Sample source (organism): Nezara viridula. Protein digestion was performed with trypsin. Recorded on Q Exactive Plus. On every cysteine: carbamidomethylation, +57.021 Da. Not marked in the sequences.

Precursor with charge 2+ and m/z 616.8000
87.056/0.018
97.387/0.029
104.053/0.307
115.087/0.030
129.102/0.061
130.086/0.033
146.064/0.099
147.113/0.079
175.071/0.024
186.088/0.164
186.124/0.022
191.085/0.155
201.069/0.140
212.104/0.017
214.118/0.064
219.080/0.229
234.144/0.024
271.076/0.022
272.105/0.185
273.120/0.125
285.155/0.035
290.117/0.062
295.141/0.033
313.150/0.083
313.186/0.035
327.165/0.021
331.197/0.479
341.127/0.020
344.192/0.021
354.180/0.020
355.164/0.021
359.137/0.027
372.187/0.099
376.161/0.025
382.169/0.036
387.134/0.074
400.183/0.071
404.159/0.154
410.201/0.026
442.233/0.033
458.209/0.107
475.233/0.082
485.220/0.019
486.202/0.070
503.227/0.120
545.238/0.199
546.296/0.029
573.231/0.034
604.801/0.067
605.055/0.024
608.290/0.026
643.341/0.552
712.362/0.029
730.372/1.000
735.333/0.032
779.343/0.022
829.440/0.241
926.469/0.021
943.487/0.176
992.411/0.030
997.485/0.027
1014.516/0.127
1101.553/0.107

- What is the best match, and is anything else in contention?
  MSANVSPSQPSK (confident, 99%)

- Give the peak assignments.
  87.056,imm(N)
104.053,imm(M)
129.102,y1-H2O
130.086,y1-NH3
147.113,y1
186.088,AN internal
186.124,NV-CO internal
191.085,a2
201.069,b2-H2O
214.118,NV internal
219.080,b2
234.144,y2
272.105,b3-H2O
273.120,SAN internal
285.155,ANV internal
290.117,b3
295.141,PSQ-H2O internal
313.150,PSQ internal
313.186,y3-H2O
331.197,y3
372.187,SANV internal
387.134,b4-NH3
400.183,SPSQ internal
404.159,b4
410.201,PSQP internal
442.233,y4-NH3
475.233,a5
485.220,b5-H2O
486.202,b5-NH3
503.227,b5
573.231,b6-NH3
608.290,prec-NH3^2
643.341,y6
712.362,y7-H2O
730.372,y7
829.440,y8
943.487,y9
997.485,y10-NH3
1014.516,y10
1101.553,y11

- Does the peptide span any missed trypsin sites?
  Missed cleavages: none.